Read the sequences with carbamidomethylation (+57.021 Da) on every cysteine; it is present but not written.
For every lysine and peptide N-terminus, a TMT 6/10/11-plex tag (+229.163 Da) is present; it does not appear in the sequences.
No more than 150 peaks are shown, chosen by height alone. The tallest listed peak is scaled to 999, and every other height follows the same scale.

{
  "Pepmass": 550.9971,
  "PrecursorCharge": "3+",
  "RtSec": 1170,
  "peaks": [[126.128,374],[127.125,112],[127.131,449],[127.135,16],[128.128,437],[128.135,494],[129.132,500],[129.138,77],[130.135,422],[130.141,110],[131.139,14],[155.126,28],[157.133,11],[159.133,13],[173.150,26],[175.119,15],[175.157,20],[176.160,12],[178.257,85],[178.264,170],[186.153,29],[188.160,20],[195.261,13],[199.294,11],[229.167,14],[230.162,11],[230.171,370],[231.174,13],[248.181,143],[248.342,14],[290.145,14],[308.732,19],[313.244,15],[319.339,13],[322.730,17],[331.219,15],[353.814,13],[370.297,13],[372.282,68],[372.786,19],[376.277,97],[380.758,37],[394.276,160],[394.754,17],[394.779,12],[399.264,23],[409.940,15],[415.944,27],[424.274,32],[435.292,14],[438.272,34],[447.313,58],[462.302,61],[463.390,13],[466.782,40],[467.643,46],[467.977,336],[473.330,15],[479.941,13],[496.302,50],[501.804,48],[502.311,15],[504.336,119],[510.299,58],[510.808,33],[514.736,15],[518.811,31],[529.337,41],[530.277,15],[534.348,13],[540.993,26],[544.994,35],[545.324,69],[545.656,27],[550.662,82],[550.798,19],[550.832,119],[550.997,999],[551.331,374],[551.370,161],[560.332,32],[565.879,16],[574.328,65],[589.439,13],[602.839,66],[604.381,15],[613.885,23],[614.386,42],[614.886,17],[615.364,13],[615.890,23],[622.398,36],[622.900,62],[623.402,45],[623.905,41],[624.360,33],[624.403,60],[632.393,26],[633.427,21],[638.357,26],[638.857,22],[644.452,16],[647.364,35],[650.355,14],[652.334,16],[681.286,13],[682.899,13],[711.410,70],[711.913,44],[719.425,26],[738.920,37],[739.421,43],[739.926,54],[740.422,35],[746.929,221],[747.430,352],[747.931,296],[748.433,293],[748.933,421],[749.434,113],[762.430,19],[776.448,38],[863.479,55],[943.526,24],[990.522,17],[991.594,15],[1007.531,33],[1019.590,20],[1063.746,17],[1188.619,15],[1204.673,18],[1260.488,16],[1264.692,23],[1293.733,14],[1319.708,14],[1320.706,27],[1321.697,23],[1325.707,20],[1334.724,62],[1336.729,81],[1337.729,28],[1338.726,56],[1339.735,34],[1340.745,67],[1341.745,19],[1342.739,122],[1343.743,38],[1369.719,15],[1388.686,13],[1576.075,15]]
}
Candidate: GKGSSGSQGAK (secure, 99%)
Modifications: only the fixed ones | Monoisotopic mass: 1649.9669 Da | Precursor mass error: +1.5 ppm | Order taken from the database: G3-S4
What each peak is:
ion	m/z
tag reporter	126.13
tag reporter	127.13
tag reporter	127.13
tag reporter	127.14
tag reporter	128.13
tag reporter	128.14
tag reporter	129.13
tag reporter	129.14
tag reporter	130.14
tag reporter	130.14
tag reporter	131.14
whole tag	230.17
whole tag iso1	231.17
b2++	322.73
y1	376.28
b4++	394.75
b5++	438.27
y2	447.31
b6++	466.78
y3	504.34
b7++	510.30
p-H2O+++	544.99
p-NH3+++	545.32
p-NH3+++ iso1	545.66
p+++	551.00
p+++ iso1	551.33
b8++	574.33
b9++	602.84
y4-H2O	614.39
y4-NH3	615.36
y4	632.39
b10++	638.36
b10++ iso1	638.86
b2	644.45
y10++	682.90
y5	719.43
y6	776.45
y7	863.48
a7	991.59
y9	1007.53
b7	1019.59
b9	1204.67

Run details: The biological material was derived from Cricetulus griseus. Cleavage enzyme: trypsin. The instrument was Orbitrap Fusion Lumos, and the fragmentation method was HCD.